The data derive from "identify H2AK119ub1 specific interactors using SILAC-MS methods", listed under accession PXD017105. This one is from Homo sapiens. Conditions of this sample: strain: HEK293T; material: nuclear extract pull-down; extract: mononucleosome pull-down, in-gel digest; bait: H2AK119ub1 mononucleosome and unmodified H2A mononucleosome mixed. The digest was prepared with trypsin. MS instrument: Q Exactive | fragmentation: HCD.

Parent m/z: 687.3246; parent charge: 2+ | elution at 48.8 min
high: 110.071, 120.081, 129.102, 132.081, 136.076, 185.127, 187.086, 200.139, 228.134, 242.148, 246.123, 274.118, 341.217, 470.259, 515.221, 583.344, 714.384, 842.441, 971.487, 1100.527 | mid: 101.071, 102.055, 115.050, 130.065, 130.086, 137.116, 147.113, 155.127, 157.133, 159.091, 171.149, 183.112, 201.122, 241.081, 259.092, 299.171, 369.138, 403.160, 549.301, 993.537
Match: SWEEQMIEVGR[Label:13C(6)15N(4)]
Conf.: 99%
Alternative assignments: n/a
Monoisotopic mass: 1372.6321 Da
Bond coverage: 9 of 10
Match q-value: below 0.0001
Observed mass: 1372.635 Da
Peak labels: 101.071 immonium Q, 102.055 immonium E, 159.091 immonium W, 185.127 y(1), 241.081 internal EE-H2O, 242.148 y(2), 246.123 a(2), 259.092 internal EE, 274.118 b(2), 341.217 y(3), 403.160 b(3), 470.259 y(4), 583.344 y(5), 714.384 y(6), 842.441 y(7), 971.487 y(8), 1100.527 y(9)